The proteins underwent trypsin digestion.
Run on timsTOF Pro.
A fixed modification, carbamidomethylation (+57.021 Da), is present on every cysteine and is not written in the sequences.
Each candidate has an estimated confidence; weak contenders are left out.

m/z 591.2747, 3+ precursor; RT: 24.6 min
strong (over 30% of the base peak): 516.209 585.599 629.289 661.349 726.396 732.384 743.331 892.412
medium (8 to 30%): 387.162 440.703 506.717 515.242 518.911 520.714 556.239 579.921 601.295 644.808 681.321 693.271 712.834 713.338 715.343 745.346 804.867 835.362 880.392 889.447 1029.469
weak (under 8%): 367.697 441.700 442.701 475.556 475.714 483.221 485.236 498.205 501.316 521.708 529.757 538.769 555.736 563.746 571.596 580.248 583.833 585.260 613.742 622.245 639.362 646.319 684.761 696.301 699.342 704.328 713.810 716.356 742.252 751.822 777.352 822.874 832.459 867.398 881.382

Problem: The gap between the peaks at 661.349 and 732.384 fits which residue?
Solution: The distance between the peaks is 71.035, which fits the residue mass of alanine (A), 71.037.

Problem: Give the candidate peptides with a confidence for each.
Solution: RDDELNHCACNLVR, very high

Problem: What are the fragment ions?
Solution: 387.162 -> b3; 440.703 -> b7++; 501.316 -> y4; 515.242 -> y8++; 516.209 -> b4; 520.714 -> b8++; 556.239 -> b9++; 563.746 -> y9-NH3++; 585.260 -> precursor-H2O+++; 585.599 -> precursor-NH3+++; 601.295 -> a5; 629.289 -> b5; 661.349 -> y5; 684.761 -> b11-NH3++; 693.271 -> b11++; 715.343 -> a6; 732.384 -> y6; 743.331 -> b6; 880.392 -> b7; 892.412 -> y7; 1029.469 -> y8

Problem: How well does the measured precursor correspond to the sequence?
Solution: Theoretical m/z 591.2703; mass error +7.5 ppm.

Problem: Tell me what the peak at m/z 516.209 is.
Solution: Assignment for m/z 516.209: b4, i.e. the first 4 residues (RDDE), charge 1+.